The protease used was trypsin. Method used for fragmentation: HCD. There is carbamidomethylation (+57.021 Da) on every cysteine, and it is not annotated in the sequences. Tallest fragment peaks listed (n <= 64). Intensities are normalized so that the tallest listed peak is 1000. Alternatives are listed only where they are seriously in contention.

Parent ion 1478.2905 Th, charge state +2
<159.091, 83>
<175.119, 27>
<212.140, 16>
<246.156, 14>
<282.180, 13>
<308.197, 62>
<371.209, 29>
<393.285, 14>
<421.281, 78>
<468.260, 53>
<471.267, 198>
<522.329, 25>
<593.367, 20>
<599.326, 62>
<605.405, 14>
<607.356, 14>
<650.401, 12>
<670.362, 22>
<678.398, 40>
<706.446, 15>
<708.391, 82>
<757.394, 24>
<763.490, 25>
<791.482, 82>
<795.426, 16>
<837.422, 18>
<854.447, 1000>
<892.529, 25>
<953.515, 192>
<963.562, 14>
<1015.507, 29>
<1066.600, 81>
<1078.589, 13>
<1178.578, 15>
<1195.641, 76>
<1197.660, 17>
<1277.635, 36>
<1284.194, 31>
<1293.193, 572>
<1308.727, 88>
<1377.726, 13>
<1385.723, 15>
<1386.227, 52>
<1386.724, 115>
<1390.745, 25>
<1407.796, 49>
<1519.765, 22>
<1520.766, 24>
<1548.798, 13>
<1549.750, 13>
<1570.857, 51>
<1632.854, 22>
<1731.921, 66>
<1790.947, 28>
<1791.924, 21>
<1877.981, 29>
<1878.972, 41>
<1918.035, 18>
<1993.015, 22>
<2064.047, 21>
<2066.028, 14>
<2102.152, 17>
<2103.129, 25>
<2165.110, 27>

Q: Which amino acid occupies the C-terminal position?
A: R (arginine).

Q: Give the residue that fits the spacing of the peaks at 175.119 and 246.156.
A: The match is alanine (A): gap 71.037, residue mass 71.037.

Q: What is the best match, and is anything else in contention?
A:
* LAWPPLLTADSGYYVLELVPSAQPGAAR - 0.99

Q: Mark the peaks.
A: 175.119 = y1+, 246.156 = y2+, 471.267 = y5+, 599.326 = y6+, 670.362 = y7+, 757.394 = y8+, 854.447 = y9+, 953.515 = y10+, 1066.600 = y11+, 1195.641 = y12+, 1308.727 = y13+, 1407.796 = y14+, 1570.857 = y15+, 1790.947 = y17+, 1877.981 = y18+, 1993.015 = y19+, 2064.047 = y20+, 2165.110 = y21+, 1293.193 = y25++, 1386.227 = y26++, 371.209 = b3+, 468.260 = b4+, 678.398 = b6+, 791.482 = b7+, 892.529 = b8+, 963.562 = b9+, 1078.589 = b10+, 1385.723 = b13+, 837.422 = y9-NH3+, 1377.726 = y26-NH3++, 650.401 = a6+, 763.490 = a7+, 308.197 = int(PPL), 421.281 = int(PPLL), 522.329 = int(PPLLT), 593.367 = int(PPLLTA), 159.091 = imm W, 1386.724 = y26++ 13C, 1878.972 = y18+ 13C

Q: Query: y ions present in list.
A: y1, y2, y5, y6, y7, y8, y9, y10, y11, y12, y13, y14, y15, y17, y18, y19, y20, y21, y25 and y26.

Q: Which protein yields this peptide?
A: von Willebrand factor A domain-containing protein 1 (VWA1, Q6PCB0), residues 230 to 257.

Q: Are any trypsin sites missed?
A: No missed sites.

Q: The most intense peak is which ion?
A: m/z 854.447 = y9+; the last 9 residues (PSAQPGAAR), charge 1+.